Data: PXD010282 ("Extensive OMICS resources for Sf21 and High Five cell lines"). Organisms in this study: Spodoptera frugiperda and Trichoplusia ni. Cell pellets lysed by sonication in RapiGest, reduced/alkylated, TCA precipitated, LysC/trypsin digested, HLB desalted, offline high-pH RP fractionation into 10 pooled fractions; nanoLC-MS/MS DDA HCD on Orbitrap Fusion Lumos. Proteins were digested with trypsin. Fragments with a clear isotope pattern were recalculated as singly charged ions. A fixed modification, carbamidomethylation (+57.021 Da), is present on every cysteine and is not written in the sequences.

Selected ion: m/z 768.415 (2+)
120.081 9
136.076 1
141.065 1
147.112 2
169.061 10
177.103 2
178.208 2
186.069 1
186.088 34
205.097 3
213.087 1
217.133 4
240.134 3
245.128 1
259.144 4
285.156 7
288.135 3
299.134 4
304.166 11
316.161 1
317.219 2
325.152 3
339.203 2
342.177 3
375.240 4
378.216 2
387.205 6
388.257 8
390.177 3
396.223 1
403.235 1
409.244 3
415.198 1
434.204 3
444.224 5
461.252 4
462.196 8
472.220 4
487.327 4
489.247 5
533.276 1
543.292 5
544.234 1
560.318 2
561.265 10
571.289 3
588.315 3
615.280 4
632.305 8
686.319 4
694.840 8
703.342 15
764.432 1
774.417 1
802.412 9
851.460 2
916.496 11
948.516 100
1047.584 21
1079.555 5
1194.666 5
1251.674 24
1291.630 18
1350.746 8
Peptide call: GQVGFVPSNYVAAVK
Reliability: 99%
Mods: none | Chemical formula: C71H110N18O20 | Cleavages seen: 11 of 14 | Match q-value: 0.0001 | From protein: NCK-interacting protein with SH3 domain isoform X1 (LOC113505827, A0A7E5WUF3) | Protein positions: 56-70
Peaks accounted for:
120.081 9 immonium F
136.076 1 immonium Y
141.065 1 ?
147.112 2 y1
169.061 10 b2-NH3
177.103 2 int(GF-CO)
178.208 2 ?
186.069 1 ?
186.088 34 b2
205.097 3 int(GF)
213.087 1 ?
217.133 4 ?
240.134 3 ?
245.128 1 ?
259.144 4 ?
285.156 7 b3
288.135 3 ?
299.134 4 int(PSN)
304.166 11 int(VGF)
316.161 1 ?
317.219 2 y3
325.152 3 b4-NH3
339.203 2 ?
342.177 3 b4
375.240 4 ?
378.216 2 ?
387.205 6 ?
388.257 8 y4
390.177 3 ?
396.223 1 ?
403.235 1 int(VGFV)
409.244 3 ?
415.198 1 ?
434.204 3 ?
444.224 5 ?
461.252 4 a5
462.196 8 int(PSNY)
472.220 4 b5-NH3
487.327 4 y5
489.247 5 b5
533.276 1 ?
543.292 5 ?
544.234 1 ?
560.318 2 a6
561.265 10 int(PSNYV)
571.289 3 b6-NH3
588.315 3 b6
615.280 4 ?
632.305 8 int(PSNYVA)
686.319 4 ?
694.840 8 ?
703.342 15 ?
764.432 1 y7
774.417 1 ?
802.412 9 ?
851.460 2 y8
916.496 11 ?
948.516 100 y9
1047.584 21 y10
1079.555 5 ?
1194.666 5 ?
1251.674 24 y12
1291.630 18 ?
1350.746 8 y13